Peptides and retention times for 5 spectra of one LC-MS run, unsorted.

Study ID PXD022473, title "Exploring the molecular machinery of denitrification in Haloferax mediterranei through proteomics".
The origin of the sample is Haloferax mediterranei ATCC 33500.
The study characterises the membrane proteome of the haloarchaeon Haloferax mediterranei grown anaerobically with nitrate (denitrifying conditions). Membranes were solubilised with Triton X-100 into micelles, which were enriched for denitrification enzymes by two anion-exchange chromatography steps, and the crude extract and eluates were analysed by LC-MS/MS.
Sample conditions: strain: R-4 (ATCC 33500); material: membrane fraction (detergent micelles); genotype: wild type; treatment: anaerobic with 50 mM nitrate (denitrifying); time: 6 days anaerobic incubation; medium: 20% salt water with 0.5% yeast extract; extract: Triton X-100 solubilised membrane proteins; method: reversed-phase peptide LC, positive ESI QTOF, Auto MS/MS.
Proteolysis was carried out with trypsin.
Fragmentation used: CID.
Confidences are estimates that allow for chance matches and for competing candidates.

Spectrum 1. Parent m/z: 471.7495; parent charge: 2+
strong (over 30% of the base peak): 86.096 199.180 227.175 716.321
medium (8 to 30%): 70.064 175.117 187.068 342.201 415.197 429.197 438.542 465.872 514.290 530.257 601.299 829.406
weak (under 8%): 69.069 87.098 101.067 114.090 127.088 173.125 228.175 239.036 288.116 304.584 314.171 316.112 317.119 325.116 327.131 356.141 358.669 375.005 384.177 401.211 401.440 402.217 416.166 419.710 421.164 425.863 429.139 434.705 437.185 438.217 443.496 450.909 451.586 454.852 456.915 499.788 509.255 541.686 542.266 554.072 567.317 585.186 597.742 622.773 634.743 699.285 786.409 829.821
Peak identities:
175.117	y1
401.211	y3
530.257	y4
601.299	y5
716.321	y6
358.669	y6^2+
829.406	y7
227.175	b2
342.201	b3
699.285	y6-NH3
199.180	a2
316.112	internal-DAE
429.197	internal-IDAE
70.064	imm P
86.096	imm L/I
87.098	imm L/I iso1
Peptide: LIDAEPER - confident
RT: 25.8 min

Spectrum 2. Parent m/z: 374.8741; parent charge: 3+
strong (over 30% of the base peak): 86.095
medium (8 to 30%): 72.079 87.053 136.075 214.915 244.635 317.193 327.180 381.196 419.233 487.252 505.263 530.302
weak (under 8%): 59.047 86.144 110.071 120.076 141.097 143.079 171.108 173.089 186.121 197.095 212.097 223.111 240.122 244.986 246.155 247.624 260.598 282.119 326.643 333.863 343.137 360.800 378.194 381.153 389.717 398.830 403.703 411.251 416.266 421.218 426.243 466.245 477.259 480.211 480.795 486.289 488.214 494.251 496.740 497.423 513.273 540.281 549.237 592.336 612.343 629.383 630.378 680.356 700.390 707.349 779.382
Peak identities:
246.155	y2
317.193	y3
416.266	y4
530.302	y5
629.383	y6
419.233	y8^2+
505.263	y10^2+
247.624	b5^2+
707.349	b7
513.273	y5-NH3
612.343	y6-NH3
496.740	y10-NH3^2+
381.153	internal-GDHA
72.079	imm V
86.095	imm L/I
110.071	imm H
Peptide: IGDHAVNVAAR - confident
RT: 23.1 min

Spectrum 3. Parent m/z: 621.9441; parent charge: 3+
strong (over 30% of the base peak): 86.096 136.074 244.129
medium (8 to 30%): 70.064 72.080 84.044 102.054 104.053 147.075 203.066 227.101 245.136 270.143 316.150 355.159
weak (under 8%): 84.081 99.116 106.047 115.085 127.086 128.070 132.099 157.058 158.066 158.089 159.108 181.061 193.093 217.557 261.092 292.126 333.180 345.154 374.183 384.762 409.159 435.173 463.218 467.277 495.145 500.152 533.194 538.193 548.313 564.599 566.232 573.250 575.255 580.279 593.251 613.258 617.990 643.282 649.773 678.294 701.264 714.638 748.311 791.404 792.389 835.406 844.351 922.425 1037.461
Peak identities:
147.075	y1
244.129	y2
593.251	y5
203.066	b2
316.150	b3
463.218	b4
922.425	b8
1037.461	b9
227.101	y2-NH3
355.159	y3-H2O
292.126	internal-YAG
70.064	imm P
84.044	imm E-H2O
86.096	imm L/I
102.054	imm E
104.053	imm M
136.074	imm Y
Peptide: SDIFSQLMDYAGYEPQ - confident
RT: 106.4 min

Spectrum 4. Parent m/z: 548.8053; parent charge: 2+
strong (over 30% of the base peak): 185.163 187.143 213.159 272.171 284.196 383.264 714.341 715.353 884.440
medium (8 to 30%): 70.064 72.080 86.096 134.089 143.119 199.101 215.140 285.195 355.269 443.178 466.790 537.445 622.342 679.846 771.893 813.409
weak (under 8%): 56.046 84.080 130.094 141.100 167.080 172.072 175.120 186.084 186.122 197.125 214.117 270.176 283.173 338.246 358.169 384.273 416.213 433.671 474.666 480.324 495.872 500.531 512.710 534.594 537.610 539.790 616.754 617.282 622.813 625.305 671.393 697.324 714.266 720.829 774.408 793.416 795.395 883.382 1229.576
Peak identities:
175.120	y1
272.171	y2
617.282	y5
714.341	y6
813.409	y7
884.440	y8
213.159	b2
284.196	b3
383.264	b4
795.395	y7-H2O
185.163	a2
355.269	a4
443.178	internal-PTED
70.064	imm P
72.080	imm V
86.096	imm L/I
Peptide: VIAVPTEDPR - confident
RT: 40.8 min

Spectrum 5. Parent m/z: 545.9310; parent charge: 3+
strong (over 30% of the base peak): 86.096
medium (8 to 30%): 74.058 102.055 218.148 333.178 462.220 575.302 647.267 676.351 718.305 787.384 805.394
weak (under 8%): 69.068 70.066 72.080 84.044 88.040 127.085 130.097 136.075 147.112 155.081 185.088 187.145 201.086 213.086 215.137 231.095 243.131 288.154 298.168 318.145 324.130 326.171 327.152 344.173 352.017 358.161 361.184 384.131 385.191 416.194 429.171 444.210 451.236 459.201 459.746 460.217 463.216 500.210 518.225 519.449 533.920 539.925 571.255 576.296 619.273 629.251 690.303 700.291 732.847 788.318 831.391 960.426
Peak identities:
147.112	y1
218.148	y2
333.178	y3
462.220	y4
575.302	y5
288.154	y5^2+
676.351	y6
805.394	y7
459.746	y8^2+
155.081	b2
318.145	b3
518.225	b5
647.267	b6
718.305	b7
831.391	b8
960.426	b9
444.210	y4-H2O
787.384	y7-H2O
451.236	y8-NH3^2+
732.847	y13-NH3^2+
500.210	b5-H2O
629.251	b6-H2O
700.291	b7-H2O
127.085	a2
619.273	a6
539.925	parent-H2O^3+
201.086	internal-AE
358.161	internal-LED
70.066	imm P
84.044	imm E-H2O
86.096	imm L/I
88.040	imm D
102.055	imm E
136.075	imm Y
Peptide: GPYAEEAIETLEDAK - confident
RT: 75.1 min